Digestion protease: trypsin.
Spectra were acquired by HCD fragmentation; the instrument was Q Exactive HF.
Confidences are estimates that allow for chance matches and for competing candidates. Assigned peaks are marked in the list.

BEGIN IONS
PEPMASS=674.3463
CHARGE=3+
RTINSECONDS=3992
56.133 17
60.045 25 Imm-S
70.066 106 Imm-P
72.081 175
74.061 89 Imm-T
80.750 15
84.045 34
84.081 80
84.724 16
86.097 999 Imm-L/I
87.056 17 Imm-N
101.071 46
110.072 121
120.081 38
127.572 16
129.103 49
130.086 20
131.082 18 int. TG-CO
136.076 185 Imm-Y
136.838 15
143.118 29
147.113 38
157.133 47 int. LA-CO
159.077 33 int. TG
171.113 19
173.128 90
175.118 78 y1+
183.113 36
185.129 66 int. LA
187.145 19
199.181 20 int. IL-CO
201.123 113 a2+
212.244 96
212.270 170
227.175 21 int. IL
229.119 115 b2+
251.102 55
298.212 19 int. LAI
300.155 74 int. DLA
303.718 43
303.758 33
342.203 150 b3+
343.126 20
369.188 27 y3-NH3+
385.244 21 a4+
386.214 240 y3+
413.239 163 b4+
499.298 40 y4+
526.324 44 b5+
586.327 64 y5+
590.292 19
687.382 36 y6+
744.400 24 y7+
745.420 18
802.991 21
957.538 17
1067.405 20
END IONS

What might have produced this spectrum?
LDLAILDYGSDTGTSLPNR [99%]

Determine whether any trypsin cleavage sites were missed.
No missed sites.

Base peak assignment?
What appears at m/z 86.097 is Imm-L/I, namely the immonium ion of leucine or isoleucine.

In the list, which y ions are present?
y1, y3, y4, y5, y6 and y7.